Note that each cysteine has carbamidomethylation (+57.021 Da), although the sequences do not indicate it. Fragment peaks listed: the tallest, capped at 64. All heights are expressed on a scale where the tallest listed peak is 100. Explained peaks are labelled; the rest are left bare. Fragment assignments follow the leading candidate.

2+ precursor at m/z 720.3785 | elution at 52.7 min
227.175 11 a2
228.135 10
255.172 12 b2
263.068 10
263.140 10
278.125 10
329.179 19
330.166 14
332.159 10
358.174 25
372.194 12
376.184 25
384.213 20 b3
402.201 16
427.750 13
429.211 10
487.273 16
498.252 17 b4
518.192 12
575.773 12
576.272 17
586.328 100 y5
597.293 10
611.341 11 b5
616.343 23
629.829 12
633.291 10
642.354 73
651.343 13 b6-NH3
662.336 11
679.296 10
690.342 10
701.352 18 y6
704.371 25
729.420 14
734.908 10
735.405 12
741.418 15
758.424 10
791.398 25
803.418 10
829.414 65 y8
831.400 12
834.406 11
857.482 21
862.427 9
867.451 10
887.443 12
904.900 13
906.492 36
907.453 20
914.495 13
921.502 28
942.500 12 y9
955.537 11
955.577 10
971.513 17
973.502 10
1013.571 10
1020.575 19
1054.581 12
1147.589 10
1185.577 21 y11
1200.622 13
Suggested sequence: [Acetyl]-VLENLGADPSNIR
Chance of being right: 0.85
PTMs: acetylation on the N-terminus; Molecular formula: C61H102N18O22; Calculated monoisotopic mass: 1438.7416 Da; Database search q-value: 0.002; Measured neutral mass: 1438.742 Da

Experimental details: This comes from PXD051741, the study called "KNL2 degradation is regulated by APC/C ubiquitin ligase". Taxonomy: Arabidopsis thaliana. The sample: extract: IgG bead affinity purification, in-gel tryptic digest. The digest was prepared with trypsin. Instrument = maXis.